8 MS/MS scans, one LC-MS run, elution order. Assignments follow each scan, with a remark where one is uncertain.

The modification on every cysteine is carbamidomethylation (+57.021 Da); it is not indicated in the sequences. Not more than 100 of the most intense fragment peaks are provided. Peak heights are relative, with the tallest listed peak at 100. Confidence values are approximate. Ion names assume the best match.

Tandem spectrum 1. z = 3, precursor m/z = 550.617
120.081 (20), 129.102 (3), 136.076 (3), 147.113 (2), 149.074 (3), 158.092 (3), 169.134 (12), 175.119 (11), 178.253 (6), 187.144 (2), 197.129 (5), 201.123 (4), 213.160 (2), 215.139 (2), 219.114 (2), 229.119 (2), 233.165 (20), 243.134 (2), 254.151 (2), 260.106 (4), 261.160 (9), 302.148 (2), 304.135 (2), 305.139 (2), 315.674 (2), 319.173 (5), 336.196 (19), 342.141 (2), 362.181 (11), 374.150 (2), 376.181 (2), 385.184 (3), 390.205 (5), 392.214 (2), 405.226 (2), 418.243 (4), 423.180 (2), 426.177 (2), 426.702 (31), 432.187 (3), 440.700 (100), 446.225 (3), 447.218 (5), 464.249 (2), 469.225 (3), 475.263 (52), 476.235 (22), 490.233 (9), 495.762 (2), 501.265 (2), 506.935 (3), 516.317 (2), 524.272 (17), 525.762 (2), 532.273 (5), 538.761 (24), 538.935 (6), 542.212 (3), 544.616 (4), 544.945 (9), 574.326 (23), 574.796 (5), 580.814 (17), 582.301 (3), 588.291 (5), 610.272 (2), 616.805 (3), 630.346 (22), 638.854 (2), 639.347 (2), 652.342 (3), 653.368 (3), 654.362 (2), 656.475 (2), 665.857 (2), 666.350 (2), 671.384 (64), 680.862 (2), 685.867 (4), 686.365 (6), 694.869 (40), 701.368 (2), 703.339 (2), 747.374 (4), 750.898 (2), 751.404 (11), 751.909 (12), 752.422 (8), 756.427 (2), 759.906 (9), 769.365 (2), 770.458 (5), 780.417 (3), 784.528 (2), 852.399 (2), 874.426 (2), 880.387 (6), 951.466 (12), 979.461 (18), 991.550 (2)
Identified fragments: 175.119 is y1 +R; 319.173 is y3 +SG; 418.243 is y4 +V; 475.263 is y5 +G; 574.326 is y6 +V; 671.384 is y7 +P; 336.196 is y7(2+); 770.458 is y8 +V; 469.225 is y9(2+) +E[Cation:Ca]; 525.762 is y10(2+) +L; 638.854 is y12(2+) +IL; 464.249 is y13(3+) +N; 759.906 is y14(2+) +Q; 506.935 is y14(3+); 260.106 is b2 +MQ; 374.150 is b3 +N; 880.387 is b7; 979.461 is b8 +V; 158.092 is y1-17; 302.148 is y3-17; 653.368 is y7-18; 654.362 is y7-17; 750.898 is y14-18(2+); 852.399 is a7; 951.466 is a8; 544.616 is p-18(3+); 544.945 is p-17(3+); 254.151 is internal-PVG
Peptide call: MQNILLEVPVGVSGR with a calcium ion in place of two protons (+37.947 Da); the site is not settled (90%)
Taxon: Moorella thermoacetica

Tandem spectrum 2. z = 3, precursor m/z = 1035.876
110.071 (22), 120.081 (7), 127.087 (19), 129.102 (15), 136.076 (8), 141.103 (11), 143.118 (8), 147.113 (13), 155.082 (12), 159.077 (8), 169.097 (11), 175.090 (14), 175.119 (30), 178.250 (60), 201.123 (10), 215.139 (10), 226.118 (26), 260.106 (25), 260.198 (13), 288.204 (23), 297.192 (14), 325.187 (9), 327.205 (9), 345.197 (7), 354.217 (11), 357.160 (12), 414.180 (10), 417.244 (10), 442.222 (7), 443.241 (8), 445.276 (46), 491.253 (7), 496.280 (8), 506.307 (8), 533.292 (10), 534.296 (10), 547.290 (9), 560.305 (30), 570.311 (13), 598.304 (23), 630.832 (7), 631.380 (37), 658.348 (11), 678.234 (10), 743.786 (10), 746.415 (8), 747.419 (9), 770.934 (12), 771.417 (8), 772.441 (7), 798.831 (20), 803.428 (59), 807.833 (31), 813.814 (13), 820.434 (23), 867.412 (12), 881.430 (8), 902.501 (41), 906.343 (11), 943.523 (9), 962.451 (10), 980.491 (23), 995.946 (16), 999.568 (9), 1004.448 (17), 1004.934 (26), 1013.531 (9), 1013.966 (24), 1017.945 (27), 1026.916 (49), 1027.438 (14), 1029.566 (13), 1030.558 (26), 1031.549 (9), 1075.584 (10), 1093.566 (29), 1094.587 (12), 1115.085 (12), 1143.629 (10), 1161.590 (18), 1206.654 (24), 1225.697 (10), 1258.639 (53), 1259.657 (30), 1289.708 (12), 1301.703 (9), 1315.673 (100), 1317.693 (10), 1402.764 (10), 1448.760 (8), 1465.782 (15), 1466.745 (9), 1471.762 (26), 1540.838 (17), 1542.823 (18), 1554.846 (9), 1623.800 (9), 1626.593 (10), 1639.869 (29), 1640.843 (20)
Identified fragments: 175.119 is y1 +R; 288.204 is y2 +I; 417.244 is y3 +E; 631.380 is y5 +TI; 746.415 is y6 +D; 803.428 is y7 +G; 902.501 is y8 +V; 1030.558 is y9 +Q; 1161.590 is y10 +M; 1258.639 is y11 +P; 1315.673 is y12 +G; 658.348 is y12(2+); 1471.762 is y14 +GV; 1542.823 is y15 +A; 1639.869 is y16 +P; 820.434 is y16(2+); 598.304 is b5; 867.412 is b8 +PGD; 980.491 is b9 +L; 1093.566 is b10 +I; 547.290 is b10(2+); 1206.654 is b11 +L; 1465.782 is b14 +TGT; 1013.531 is y9-17; 443.241 is b4-18; 1289.708 is b12-18; 570.311 is a5; 127.087 is internal-PG-28; 141.103 is internal-PA-28; 155.082 is internal-PG; 159.077 is internal-TG; 169.097 is internal-PA; 215.139 is internal-TL; 226.118 is internal-PAG; 260.106 is internal-MQ; 325.187 is internal-PAGV; 357.160 is internal-PMQ; 414.180 is internal-GPMQ; 496.280 is internal-PGDLI; 110.071 is Imm-H; 747.419 is y6 M+1
Peptide call: VM[Oxidation]TLHPGDLILTGTPAGVGPMQVGDTIEIR at M+1 (99%)
Formula: C135H226N36O43S2
Taxon: Moorella thermoacetica
Order not shown by the fragments: V1-H5, P6-D8, T12-T14, G17-V18, T26-I27

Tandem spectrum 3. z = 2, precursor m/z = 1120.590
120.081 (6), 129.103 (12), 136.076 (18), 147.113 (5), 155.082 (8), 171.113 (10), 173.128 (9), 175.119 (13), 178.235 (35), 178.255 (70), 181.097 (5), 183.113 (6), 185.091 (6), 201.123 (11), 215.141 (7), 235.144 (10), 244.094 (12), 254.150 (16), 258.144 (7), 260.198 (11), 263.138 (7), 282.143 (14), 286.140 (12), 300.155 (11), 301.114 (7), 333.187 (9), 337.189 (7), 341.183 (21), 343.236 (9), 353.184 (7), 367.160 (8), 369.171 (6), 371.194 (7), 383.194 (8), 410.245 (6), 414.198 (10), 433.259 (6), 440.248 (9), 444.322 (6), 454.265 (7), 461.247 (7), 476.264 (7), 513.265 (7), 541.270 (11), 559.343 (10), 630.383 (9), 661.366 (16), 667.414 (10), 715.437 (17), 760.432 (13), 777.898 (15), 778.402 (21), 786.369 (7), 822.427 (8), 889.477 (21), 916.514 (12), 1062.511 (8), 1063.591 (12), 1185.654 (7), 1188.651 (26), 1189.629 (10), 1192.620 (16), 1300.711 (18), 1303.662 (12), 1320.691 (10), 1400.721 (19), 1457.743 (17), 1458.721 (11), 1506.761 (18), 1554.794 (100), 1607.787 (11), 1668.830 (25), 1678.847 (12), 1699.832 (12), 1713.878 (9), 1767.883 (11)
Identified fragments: 147.113 is y1 +K; 260.198 is y2 +I; 444.322 is y4 +AI; 559.343 is y5 +N[Deamidated]; 630.383 is y6 +A; 1300.711 is y13; 171.113 is b2 +GL; 286.140 is b3 +D; 414.198 is b4 +Q; 129.103 is y1-18; 258.144 is a3
Peptide call: GLDQLGDQLGLNTGEVAN[Deamidated]AIIK (90%)
Formula: C96H162N26O35
Order not shown by the fragments: G1-L2, L5-L9, G10-V16, A19-I20
Likely interfering peptide: ITGVTVNPGPDWIEVTVQGTR (2+, m/z 1120.09): 175.119 is y1; 215.141 is b2; 333.187 is y3; 461.247 is y4; 661.366 is y6; 760.432 is y7; 889.477 is y8; 1303.662 is y11; 1400.721 is y12; 1457.743 is y13; 1554.794 is y14; 1668.830 is y15

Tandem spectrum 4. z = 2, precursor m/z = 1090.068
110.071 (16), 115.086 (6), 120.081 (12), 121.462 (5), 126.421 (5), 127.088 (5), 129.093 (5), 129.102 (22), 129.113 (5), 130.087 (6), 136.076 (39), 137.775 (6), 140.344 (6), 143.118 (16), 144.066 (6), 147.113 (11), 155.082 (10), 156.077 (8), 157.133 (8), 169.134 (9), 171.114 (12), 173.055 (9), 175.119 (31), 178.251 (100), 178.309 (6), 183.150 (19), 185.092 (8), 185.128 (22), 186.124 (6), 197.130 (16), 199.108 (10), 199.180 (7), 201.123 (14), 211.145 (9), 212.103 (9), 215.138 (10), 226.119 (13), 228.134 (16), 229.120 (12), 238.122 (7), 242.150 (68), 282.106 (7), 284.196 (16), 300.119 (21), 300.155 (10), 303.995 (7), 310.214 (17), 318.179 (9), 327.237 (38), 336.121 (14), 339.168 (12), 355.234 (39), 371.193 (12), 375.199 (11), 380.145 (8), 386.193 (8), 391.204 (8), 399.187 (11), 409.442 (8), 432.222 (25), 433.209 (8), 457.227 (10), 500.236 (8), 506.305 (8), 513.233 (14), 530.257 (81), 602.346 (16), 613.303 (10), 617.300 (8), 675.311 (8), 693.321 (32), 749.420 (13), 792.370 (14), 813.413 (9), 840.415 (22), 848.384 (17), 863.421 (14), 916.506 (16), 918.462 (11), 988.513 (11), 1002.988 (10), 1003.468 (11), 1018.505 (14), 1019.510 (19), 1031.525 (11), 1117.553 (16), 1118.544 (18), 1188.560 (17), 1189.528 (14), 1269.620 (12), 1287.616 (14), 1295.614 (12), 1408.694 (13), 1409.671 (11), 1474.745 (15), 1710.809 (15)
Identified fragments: 147.113 is y1 +K; 318.179 is y3 +NG; 433.209 is y4 +D; 530.257 is y5 +P; 693.321 is y6 +Y; 863.421 is y8 +AV; 1019.510 is y10 +GV; 1269.620 is y12 +SY; 1710.809 is y16; 185.128 is b2 +LA; 242.150 is b3 +G; 355.234 is b4 +L; 129.102 is y1-18; 130.087 is y1-17; 186.124 is y2-18; 513.233 is y5-17; 675.311 is y6-18; 157.133 is a2; 327.237 is a4; 228.134 is internal-GVA; 284.196 is internal-GLL; 136.076 is Imm-Y
Peptide call: LAGLLPGTWSYGVAVYPDNGK at M+1 (99%)
Formula: C102H152N24O29
Order not shown by the fragments: L1-A2, P6-W9, S10-Y11, G12-V13, A14-V15, N19-G20

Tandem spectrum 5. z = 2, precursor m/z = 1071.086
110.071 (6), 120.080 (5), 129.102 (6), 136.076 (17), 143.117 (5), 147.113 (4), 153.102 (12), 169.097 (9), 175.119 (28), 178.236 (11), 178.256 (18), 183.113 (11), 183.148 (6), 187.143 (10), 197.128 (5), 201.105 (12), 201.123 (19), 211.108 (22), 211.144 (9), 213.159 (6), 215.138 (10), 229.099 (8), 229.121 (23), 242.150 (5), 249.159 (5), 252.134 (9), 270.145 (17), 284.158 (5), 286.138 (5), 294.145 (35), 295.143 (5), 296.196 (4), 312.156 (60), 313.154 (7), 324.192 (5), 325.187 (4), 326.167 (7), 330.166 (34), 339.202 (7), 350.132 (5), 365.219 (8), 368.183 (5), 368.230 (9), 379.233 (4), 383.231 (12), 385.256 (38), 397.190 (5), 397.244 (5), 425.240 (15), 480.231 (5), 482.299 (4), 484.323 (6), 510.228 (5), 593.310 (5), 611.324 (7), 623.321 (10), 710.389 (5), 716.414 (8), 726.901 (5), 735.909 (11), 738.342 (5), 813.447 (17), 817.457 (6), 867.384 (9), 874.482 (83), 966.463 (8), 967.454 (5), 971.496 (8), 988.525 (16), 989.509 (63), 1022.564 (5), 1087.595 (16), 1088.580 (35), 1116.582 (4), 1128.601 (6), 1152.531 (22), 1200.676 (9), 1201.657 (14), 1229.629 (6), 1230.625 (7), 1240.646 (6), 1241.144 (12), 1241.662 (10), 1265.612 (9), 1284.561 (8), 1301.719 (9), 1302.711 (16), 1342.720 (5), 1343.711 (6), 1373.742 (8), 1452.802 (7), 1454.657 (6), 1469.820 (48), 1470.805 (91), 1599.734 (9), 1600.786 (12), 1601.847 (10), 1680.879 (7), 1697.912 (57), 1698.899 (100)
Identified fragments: 175.119 is y1 +R; 385.256 is y3 +PL; 484.323 is y4 +V; 716.414 is y6 +TM; 817.457 is y7 +T; 874.482 is y8 +G; 989.509 is y9 +N[Deamidated]; 1088.580 is y10 +V; 1201.657 is y11 +L; 1302.711 is y12 +T; 1373.742 is y13 +A; 1470.805 is y14 +P; 735.909 is y14(2+); 1601.847 is y15 +M; 1698.899 is y16 +P; 229.121 is b2 +EV; 330.166 is b3 +T; 368.230 is y3-17; 971.496 is y9-18; 1452.802 is y14-18; 726.901 is y14-18(2+); 1680.879 is y16-18; 211.108 is b2-18; 312.156 is b3-18; 425.240 is b4-18; 201.123 is a2; 169.097 is internal-PA; 183.148 is internal-LP-28; 187.143 is internal-TL-28; 197.128 is internal-VP; 201.105 is internal-PM-28; 211.144 is internal-LP; 213.159 is internal-LV; 215.138 is internal-TL; 229.099 is internal-PM; 252.134 is internal-PAT-18; 270.145 is internal-PAT; 383.231 is internal-PATL; 397.190 is internal-PMPA; 482.299 is internal-PATLV; 611.324 is internal-PMPATL
Peptide call: EVTLPMPATLVN[Deamidated]GTTMVPLR (90%)
Formula: C94H161N23O29S2
Order not shown by the fragments: E1-V2, T15-M16, P18-L19

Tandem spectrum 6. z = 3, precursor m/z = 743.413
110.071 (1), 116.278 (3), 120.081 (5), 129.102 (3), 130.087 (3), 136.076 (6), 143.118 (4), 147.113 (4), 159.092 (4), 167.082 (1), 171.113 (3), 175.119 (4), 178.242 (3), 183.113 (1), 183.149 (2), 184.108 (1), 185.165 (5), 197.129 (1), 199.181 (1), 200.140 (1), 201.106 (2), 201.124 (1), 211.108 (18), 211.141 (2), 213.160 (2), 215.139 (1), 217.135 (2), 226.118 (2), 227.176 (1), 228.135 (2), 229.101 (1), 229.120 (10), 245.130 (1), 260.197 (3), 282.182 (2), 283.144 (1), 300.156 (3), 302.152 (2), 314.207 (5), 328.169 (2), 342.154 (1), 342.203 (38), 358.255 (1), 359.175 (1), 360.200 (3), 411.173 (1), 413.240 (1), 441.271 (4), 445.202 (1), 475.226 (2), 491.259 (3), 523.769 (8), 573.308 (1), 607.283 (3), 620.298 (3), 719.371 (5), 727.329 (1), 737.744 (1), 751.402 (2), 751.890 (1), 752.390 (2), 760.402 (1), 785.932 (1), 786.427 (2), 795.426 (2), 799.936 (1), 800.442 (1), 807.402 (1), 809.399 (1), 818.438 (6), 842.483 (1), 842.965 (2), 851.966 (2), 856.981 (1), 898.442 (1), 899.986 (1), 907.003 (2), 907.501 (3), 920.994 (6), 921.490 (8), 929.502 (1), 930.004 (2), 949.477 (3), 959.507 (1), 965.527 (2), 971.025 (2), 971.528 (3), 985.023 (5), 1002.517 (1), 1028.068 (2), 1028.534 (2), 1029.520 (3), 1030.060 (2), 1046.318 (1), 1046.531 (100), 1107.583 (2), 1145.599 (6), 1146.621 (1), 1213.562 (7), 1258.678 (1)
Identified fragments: 147.113 is y1 +K; 260.197 is y2 +L; 851.966 is y17(2+); 171.113 is b2 +AV; 300.156 is b3 +E; 413.240 is b4 +L; 129.102 is y1-18; 130.087 is y1-17; 899.986 is y18-17(2+); 143.118 is a2; 737.744 is p-17(3+)
Peptide call: AVELLLATGGPPVAGITLEQLK with a calcium ion in place of two protons (+37.947 Da) (unlocalised) (30%) or none of these (70%)

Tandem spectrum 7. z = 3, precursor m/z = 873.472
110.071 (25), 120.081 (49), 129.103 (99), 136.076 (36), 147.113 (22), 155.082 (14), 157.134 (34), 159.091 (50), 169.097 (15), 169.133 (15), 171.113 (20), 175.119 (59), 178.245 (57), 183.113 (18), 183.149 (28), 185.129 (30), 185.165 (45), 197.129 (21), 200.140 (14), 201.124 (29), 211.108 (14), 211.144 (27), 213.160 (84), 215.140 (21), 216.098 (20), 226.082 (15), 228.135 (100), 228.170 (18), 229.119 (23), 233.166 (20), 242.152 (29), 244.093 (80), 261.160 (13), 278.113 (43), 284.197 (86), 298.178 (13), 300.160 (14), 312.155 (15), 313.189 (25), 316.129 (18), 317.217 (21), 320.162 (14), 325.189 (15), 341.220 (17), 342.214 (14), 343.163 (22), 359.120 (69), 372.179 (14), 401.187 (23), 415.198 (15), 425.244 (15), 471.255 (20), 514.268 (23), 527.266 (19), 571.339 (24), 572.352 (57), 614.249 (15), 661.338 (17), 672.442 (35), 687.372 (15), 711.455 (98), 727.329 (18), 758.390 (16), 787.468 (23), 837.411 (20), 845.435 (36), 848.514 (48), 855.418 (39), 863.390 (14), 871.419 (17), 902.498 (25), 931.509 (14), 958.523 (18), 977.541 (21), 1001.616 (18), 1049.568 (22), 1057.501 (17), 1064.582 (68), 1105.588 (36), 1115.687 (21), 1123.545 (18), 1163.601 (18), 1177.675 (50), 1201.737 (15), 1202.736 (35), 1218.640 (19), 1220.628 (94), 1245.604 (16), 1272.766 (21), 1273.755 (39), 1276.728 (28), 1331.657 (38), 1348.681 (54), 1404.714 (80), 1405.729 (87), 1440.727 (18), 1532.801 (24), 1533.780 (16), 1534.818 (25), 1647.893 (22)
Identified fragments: 175.119 is y1 +R; 711.455 is y6; 848.514 is y7 +H; 977.541 is y8 +E; 1064.582 is y9 +S; 1177.675 is y10 +I; 1276.728 is y11 +V; 1534.818 is y13 +EE; 1647.893 is y14 +L; 931.509 is y16(2+) +DV; 228.170 is b2 +VK; 342.214 is b3 +N; 471.255 is b4 +E; 871.419 is b7 +VWD; 1440.727 is b12; 211.144 is b2-17; 325.189 is b3-17; 341.220 is internal-LLN; 343.163 is internal-NEV; 415.198 is internal-EVW; 514.268 is internal-WDVL; 110.071 is Imm-H; 159.091 is Imm-W
Peptide call: VKNEVWDVLEEVISEHPVLLNR at M+1 (99%)
Formula: C118H189N31O36
Order not shown by the fragments: V1-K2, V5-W6, P17-N21

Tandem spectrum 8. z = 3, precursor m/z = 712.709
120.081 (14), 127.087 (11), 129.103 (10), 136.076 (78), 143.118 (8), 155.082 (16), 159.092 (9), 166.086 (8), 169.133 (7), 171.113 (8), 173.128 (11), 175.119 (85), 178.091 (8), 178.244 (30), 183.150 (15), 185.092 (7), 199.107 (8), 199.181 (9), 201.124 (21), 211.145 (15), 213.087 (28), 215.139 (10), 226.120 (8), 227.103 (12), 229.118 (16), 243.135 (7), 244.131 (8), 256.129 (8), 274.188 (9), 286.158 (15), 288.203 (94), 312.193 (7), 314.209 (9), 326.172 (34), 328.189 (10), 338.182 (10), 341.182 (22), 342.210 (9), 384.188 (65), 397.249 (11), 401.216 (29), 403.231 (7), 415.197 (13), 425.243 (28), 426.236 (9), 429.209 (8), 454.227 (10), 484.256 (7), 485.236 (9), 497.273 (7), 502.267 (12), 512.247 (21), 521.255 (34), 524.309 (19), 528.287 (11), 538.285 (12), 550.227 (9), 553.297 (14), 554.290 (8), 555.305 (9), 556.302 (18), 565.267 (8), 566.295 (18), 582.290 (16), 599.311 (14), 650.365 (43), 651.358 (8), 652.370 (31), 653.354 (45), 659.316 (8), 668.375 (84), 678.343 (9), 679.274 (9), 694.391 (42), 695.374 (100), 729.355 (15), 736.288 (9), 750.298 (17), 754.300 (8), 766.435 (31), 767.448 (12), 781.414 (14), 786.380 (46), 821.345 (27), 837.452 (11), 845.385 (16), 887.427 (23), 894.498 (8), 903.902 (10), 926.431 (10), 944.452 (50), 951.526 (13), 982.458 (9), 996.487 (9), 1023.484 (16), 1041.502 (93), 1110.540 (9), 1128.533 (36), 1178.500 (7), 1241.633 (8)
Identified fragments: 175.119 is y1 +R; 288.203 is y2 +L; 403.231 is y3 +D; 566.295 is y4 +Y; 729.355 is y5 +Y; 786.380 is y6 +G; 887.427 is y7 +T; 944.452 is y8 +G; 1041.502 is y9 +P; 521.255 is y9(2+); 1128.533 is y10 +S; 1241.633 is y11 +L; 226.120 is b3 +GAP; 454.227 is b5 +DL; 553.297 is b6 +V; 652.370 is b7 +V; 781.414 is b8 +E; 894.498 is b9 +I; 926.431 is y8-18; 1023.484 is y9-18; 512.247 is y9-18(2+); 426.236 is a5; 256.129 is internal-PGT; 314.209 is internal-ILS; 326.172 is internal-PDL; 328.189 is internal-DLV; 425.243 is internal-PDLV; 524.309 is internal-PDLVV; 653.354 is internal-PDLVVE; 136.076 is Imm-Y
Peptide call: GAPDLVVEILSPGTGYYDLR at M+1 (99%)
Formula: C97H151N23O31
Order not shown by the fragments: G1-P3, D4-L5

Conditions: The sample was sourced from Moorella thermoacetica ATCC 39073. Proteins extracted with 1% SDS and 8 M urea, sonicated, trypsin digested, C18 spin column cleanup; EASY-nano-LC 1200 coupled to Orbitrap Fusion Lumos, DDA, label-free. Recorded for this sample: strain: ATCC 39073. Proteins were proteolysed with trypsin. Note that the data were acquired on Orbitrap Fusion Lumos with HCD fragmentation.